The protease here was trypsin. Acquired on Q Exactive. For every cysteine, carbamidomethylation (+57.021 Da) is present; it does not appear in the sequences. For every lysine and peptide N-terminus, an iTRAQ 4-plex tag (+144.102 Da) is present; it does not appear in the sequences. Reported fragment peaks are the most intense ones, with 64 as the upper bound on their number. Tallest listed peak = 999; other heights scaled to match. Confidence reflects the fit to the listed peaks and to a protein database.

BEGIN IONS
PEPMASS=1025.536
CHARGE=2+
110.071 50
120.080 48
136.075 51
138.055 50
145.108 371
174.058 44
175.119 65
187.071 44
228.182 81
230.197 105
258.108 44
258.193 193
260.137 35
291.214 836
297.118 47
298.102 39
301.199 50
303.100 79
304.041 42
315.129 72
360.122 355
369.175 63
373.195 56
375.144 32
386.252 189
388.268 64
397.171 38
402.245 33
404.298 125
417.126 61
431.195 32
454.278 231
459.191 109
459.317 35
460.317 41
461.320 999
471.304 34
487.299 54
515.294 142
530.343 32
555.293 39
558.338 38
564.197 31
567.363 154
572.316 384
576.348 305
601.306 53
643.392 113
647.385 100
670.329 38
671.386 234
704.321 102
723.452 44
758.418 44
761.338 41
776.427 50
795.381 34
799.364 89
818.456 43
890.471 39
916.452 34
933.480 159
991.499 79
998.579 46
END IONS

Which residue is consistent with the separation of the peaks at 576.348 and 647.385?
The match is alanine (A): gap 71.037, residue mass 71.037.

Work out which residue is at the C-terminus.
Lysine, symbol K.

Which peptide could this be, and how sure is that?
IQEGVFDINNEAN[+0.9840]GIK (near certain)

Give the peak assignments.
291.214: y1
404.298: y2
461.320: y3
576.348: y4
647.385: y5
776.427: y6
890.471: y7
258.193: b1
386.252: b2
515.294: b3
572.316: b4
671.386: b5
818.456: b6
933.480: b7
558.338: y4-H2O
758.418: y6-H2O
555.293: b4-NH3
916.452: b7-NH3
230.197: a1
487.299: a3
643.392: a5
187.071: internal EG
258.108: internal QE
297.118: internal QEG-H2O
315.129: internal QEG
120.080: imm(F)
145.108: whole tag

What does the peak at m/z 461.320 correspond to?
The peak at m/z 461.320 is y3: the last 3 residues (GIK), charge 1+.

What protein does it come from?
Ras-related protein Rab-2A (Rab2a, P53994), residues 171 to 186.

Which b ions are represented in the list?
b1, b2, b3, b4, b5, b6 and b7.